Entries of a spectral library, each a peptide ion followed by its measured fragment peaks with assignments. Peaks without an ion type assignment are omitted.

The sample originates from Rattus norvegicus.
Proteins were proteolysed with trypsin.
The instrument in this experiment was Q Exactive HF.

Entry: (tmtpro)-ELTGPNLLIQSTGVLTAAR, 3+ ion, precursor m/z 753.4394
1029.590=999 [b7+]
916.506=913 [b6+]
1003.553=719 [y10+]
875.494=571 [y9+]
1116.638=506 [y11+]
705.411=485 [b4+]
648.389=378 [b3+]
687.414=295 [y7+]
1142.675=269 [b8+]
788.463=254 [y8+]
547.341=175 [b2+]
212.103=155 [int(PN)]
986.529=143 [y10-NH3+]
1229.722=133 [y12+]
269.125=131 [int(GPN)]
531.325=125 [y5+]
985.540=94 [y10-H2O+]
1012.565=91 [b7-NH3+]
898.490=88 [b6-H2O+]
175.119=88 [y1+]
1001.596=87 [a7+]
434.257=86 [b1+]
418.241=79 [y4+]
1255.759=77 [b9+]
888.511=72 [a6+]
1125.648=51 [b8-NH3+]
687.400=51 [b4-H2O+]
1098.623=45 [y11-H2O+]
317.194=38 [y3+]
199.180=38 [int(LL-CO)]
857.482=36 [y9-H2O+]
242.150=33 [int(IQ)]
370.172=30 [int(TGPN)]
1114.680=28 [a8+]
184.108=28 [int(PN-CO)]
802.463=27 [b5+]
246.156=26 [y2+]
770.452=24 [y8-H2O+]
630.378=22 [b3-H2O+]
325.187=22 [int(PNL)]
227.175=21 [int(LL)]
519.347=17 [a2+]
216.098=16 [int(QS)]
198.087=16 [int(QS-H2O)]
Est. probability: 99%

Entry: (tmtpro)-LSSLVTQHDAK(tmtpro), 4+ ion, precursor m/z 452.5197
774.443=999 [y4+]
637.384=707 [y3+]
110.071=635 [imm. H]
522.357=615 [y2+]
592.363=472 [b3+]
1102.619=376 [y7+]
1003.549=375 [y6+]
305.215=316 [cleaved tag]
505.331=224 [b2+]
677.452=198 [a4+]
885.475=169 [y5-NH3+]
564.367=153 [a3+]
442.749=130 [y5-H2O++]
705.447=113 [b4+]
574.351=112 [b3-H2O+]
1084.602=83 [y7-H2O+]
367.172=67 [int(TQH)]
482.199=67 [int(TQHD)]
Est. probability: 99%